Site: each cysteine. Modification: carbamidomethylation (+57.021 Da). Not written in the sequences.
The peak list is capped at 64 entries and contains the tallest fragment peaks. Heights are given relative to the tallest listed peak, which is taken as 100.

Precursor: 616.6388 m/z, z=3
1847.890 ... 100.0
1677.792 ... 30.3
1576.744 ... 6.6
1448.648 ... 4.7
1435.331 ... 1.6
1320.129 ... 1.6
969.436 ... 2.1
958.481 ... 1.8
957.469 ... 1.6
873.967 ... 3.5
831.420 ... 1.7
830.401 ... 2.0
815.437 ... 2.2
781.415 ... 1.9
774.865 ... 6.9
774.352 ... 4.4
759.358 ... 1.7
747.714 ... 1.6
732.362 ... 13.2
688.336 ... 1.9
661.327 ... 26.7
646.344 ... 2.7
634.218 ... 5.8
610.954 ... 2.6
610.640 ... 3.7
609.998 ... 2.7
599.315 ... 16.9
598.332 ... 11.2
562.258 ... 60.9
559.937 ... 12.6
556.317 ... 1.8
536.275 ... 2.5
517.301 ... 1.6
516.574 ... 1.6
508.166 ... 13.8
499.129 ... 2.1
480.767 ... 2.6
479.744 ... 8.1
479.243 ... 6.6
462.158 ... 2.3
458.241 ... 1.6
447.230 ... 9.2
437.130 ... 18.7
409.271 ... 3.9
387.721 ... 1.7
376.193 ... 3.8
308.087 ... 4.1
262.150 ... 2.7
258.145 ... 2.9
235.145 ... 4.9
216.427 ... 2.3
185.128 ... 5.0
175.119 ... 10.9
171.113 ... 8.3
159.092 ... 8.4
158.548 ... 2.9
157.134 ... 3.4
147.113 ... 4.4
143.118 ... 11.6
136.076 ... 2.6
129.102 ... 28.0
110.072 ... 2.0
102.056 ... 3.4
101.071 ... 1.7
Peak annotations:
y1 +K: 147.113
y4 +LEQ: 517.301
y5 +E: 646.344
y6²⁺ +K: 387.721
y7²⁺ +W: 480.767
y11: 1448.648
y12 +K: 1576.744
y13 +T: 1677.792
y13³⁺: 559.937
b2 +AV: 171.113
b5²⁺ +TKD: 258.145
b7 +ED: 759.358
y1-H2O: 129.102
y8-H2O²⁺: 536.275
y13-H2O²⁺: 830.401
a2: 143.118
prec-H2O³⁺: 610.640
prec-NH3³⁺: 610.954
Q immonium: 101.071
E immonium: 102.056
W immonium: 159.092
Match: AVTKDEDEWKELEQK
Conf.: 99%
Precursor error: -0.2 ppm
Intensity explained: 27%
Bonds covered: 10 of 14
Species: Homo sapiens
Measured neutral mass: 1846.895 Da

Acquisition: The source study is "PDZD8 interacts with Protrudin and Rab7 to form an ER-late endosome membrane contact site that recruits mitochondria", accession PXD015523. Organism: Homo sapiens. Conditions of this sample: strain: HCT116; material: cells; treatment: DSP crosslinking; extract: immunoprecipitation, on-bead tryptic digest. Digested with trypsin. MS/MS acquired on Q Exactive Plus. Where isotope peaks gave a fragment's charge, it was converted to its singly charged m/z.